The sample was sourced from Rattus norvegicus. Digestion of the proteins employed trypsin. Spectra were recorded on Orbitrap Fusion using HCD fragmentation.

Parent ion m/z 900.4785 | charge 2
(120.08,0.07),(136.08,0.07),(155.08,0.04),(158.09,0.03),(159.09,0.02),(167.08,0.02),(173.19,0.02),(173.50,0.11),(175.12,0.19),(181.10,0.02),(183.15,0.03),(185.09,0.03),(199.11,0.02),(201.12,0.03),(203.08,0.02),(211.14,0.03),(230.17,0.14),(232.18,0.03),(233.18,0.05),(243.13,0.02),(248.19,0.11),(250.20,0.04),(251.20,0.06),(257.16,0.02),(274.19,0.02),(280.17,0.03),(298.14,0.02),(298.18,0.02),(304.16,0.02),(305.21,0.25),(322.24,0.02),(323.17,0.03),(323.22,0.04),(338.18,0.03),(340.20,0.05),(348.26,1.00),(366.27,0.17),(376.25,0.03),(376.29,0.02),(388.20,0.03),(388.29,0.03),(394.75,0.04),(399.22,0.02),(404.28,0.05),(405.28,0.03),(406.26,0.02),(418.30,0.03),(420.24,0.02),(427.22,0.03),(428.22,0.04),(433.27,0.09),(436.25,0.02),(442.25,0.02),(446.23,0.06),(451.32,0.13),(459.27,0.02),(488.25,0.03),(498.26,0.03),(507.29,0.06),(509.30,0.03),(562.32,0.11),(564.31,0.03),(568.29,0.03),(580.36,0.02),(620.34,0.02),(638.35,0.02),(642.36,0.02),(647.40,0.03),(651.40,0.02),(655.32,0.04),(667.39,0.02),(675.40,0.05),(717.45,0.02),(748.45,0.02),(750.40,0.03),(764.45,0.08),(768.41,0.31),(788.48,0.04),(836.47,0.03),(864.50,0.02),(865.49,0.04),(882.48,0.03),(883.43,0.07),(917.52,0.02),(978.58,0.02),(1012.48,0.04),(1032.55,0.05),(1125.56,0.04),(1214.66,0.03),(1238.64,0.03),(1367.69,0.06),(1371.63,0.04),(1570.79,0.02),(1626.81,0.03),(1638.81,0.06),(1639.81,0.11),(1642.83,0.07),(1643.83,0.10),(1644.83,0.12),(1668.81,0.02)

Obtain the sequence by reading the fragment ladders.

Since the precursor at m/z 900.4785 has charge 2+, its neutral mass is 1798.942 Da.

Beginning at water plus a proton (19.018), read the y ions from the C-terminus:
y1 175.12: +156.10 = R
y2 274.19: +99.07 = V
y4 568.29: +294.10 = a gap consistent with F + M(+15.99), or M + Y
y5 655.32: +87.03 = S
y6 768.41: +113.09 = L/I
y7 883.43: +115.02 = D
y8 1012.48: +129.05 = E
y9 1125.56: +113.08 = L/I
y10 1238.64: +113.08 = L/I
y11 1367.69: +129.05 = E
How far from the last y ion to MH+? 432.26 = Q with the terminal +304.21

Stepping through the b ions from the N-terminus, beginning from a proton (1.007):
b1 433.27: +432.26 = Q with the terminal +304.21
b2 562.32: +129.05 = E
b3 675.40: +113.08 = L/I
b4 788.48: +113.08 = L/I
b5 917.52: +129.04 = E
b6 1032.55: +115.03 = D

What the steps support is [TMTpro]-QELLEDLS[gap 294.10]VR; they leave the rest open. Read L as L or I.

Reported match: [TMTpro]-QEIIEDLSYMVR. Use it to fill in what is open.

YM weighs 294.104, for the gap of 294.10.
Peptide mass: 1798.946 Da (calculated).

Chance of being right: 99%
Fragment ions: 768.41 -> y6, 305.21 -> whole tag, 175.12 -> y1, 562.32 -> b2, 433.27 -> b1, 883.43 -> y7, 136.08 -> imm. Y, 1367.69 -> y11, 675.40 -> b3, 1032.55 -> b6, 655.32 -> y5, 1012.48 -> y8, 788.48 -> b4, 1125.56 -> y9, 1238.64 -> y10, 388.20 -> y3-17, 1214.66 -> b8-18, 405.28 -> a1, 158.09 -> y1-17, 647.40 -> a3, 568.29 -> y4, 750.40 -> y6-18, 257.16 -> y2-17, 274.19 -> y2, 917.52 -> b5